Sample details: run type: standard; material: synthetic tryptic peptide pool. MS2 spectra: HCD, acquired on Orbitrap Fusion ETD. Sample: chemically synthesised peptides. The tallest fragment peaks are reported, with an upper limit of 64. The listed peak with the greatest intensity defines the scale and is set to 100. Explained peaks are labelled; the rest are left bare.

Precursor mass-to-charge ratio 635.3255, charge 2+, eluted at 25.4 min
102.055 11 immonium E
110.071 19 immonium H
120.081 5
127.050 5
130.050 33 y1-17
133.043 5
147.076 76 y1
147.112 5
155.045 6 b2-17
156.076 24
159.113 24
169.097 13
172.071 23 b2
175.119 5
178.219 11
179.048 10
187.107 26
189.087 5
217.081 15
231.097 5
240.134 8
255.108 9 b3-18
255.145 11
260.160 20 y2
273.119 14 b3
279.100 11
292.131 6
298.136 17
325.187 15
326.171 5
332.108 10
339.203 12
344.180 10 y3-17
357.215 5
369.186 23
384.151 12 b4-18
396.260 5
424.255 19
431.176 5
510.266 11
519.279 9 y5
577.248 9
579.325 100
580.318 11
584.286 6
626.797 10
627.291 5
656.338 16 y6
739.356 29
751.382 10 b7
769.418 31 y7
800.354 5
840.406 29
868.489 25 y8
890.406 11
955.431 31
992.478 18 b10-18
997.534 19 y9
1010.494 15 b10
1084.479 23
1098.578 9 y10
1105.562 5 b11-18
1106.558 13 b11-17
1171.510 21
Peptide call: GNTEVIHTGTLQ (prob. 99%)
Formula: C53H88N16O20
Theoretical neutral mass: 1268.6361 Da
Error: +0.3 ppm
Bond coverage: 8 of 11
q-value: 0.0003
Specificity: one end was not made by the enzyme